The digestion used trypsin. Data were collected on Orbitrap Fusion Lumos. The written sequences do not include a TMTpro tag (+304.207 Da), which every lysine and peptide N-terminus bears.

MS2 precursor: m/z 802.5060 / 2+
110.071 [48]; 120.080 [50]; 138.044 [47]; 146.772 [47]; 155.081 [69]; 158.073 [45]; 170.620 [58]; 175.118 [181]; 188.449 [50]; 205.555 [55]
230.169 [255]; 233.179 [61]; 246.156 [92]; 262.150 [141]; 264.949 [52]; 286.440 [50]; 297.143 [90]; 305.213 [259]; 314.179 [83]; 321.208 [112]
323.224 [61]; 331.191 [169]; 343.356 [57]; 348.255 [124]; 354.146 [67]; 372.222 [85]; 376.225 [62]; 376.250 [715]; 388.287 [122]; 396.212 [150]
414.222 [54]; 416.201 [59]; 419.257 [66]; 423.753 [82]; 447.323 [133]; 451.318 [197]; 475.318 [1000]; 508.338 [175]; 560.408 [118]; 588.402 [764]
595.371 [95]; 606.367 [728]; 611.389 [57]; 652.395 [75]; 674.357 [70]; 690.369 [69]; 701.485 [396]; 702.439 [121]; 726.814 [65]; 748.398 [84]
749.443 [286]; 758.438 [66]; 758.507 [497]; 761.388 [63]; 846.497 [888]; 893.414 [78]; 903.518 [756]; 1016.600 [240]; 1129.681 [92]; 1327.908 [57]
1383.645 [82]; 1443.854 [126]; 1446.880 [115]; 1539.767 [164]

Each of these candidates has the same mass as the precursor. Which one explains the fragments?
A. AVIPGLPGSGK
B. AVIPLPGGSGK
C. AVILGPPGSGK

C; AVILGPPGSGK. b and y ions matched to peaks: 10 for A, 9 for B and 15 for C.

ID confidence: 99%
Marked peaks: 155.081 internal GP | 305.213 cleaved tag | 348.255 a1 | 376.250 b1 | 423.753 y6²⁺ | 447.323 a2 | 451.318 y1 | 475.318 b2 | 508.338 y2 | 560.408 a3 | 588.402 b3 | 595.371 y3 | 606.367 y10-NH3²⁺ | 652.395 y4 | 701.485 b4 | 749.443 y5 | 758.507 b5 | 846.497 y6 | 903.518 y7 | 1016.600 y8 | 1129.681 y9